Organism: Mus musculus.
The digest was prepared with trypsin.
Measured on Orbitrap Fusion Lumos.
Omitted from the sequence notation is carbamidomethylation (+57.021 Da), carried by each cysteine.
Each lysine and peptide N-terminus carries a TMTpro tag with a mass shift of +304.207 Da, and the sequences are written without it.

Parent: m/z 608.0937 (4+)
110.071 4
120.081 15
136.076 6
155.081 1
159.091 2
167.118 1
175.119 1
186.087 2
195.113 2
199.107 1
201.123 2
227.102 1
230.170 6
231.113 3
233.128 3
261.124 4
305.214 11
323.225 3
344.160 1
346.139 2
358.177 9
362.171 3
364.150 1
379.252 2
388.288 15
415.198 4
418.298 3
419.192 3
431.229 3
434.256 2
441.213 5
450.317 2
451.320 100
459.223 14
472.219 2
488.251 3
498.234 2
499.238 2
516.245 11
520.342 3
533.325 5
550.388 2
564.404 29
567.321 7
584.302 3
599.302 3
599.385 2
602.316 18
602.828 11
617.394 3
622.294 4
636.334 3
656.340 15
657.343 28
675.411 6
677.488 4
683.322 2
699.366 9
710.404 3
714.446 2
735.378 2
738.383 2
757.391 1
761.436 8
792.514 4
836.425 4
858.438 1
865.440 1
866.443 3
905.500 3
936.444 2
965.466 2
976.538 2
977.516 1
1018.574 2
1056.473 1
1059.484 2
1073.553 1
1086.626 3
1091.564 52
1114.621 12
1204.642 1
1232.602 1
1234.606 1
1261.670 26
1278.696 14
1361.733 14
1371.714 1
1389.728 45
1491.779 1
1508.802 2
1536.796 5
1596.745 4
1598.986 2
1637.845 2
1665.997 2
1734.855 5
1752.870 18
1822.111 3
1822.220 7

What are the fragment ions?
451.320 (y1+ +K), 564.404 (y2+ +I), 677.488 (y3+ +I), 792.514 (y4+ +D), 675.411 (b3+ +RVD), 905.500 (b5+ +TE), 976.538 (b6+ +A), 1091.564 (b7+ +D), 1204.642 (b8+ +L), 602.828 (b8++), 1261.670 (b9+ +G), 1389.728 (b10+ +Q), 1536.796 (b11+ +F), 1637.845 (b12+ +T), 1752.870 (b13+ +D), 1073.553 (b7-H2O+), 1371.714 (b10-H2O+), 1734.855 (b13-H2O+), 1361.733 (a10+), 1508.802 (a11+), 186.087 (internal GQ), 346.139 (internal FTD-H2O), 364.150 (internal FTD), 120.081 (Imm-F), 305.214 (tag ion)

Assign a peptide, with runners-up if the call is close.
RVDTEADLGQFTDIIK (very high)